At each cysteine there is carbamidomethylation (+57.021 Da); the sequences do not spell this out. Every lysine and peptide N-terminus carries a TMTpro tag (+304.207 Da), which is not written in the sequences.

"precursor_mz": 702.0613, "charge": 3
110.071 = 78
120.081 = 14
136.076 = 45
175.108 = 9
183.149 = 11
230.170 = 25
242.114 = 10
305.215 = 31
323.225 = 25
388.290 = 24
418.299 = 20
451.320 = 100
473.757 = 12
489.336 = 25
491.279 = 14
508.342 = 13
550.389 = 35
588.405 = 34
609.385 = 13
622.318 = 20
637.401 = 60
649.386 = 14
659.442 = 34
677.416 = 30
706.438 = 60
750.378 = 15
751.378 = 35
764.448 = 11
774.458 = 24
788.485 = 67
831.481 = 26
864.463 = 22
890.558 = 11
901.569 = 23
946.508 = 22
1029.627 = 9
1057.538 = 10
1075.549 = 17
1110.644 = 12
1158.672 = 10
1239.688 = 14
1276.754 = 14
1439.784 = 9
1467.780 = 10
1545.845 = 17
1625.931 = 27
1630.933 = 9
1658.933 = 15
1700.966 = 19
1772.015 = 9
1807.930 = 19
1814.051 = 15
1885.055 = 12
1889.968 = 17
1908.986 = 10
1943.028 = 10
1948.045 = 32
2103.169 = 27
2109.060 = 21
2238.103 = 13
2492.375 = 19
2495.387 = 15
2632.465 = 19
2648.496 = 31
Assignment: LAVAELQEN(deam)GHWK
Chance of being right: 99%
Elemental formula: C83[13C]14H152N20[15N]4O27; Calculated monoisotopic mass: 2103.1610 Da; Share of listed intensity explained: 43%; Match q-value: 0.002; Observed mass: 2103.162 Da; Order not shown by the fragments: none
Labelled peaks: H immonium at 110.071, tag ion at 305.215, b1 at 418.299, y1 at 451.320, y5++ at 473.757, b2 at 489.336, b3 at 588.405, y2 at 637.401, b4 at 659.442, y10-NH3++ at 750.378, y3 at 774.458, b5 at 788.485, y4 at 831.481, b6 at 901.569, y5 at 946.508, b7 at 1029.627, y6-H2O at 1057.538, y6 at 1075.549, b8 at 1158.672, a11 at 1439.784, b11 at 1467.780

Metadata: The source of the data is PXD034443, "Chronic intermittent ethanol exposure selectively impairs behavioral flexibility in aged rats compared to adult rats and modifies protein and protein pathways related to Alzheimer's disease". The sample was taken from Rattus norvegicus. Sample conditions: material: hippocampus; time: young adult (8 weeks old at start); tmt mix: ethanol gavage and water gavage rats; fraction: 1. Enzyme: trypsin. The experiment used Q Exactive HF as its mass spectrometer.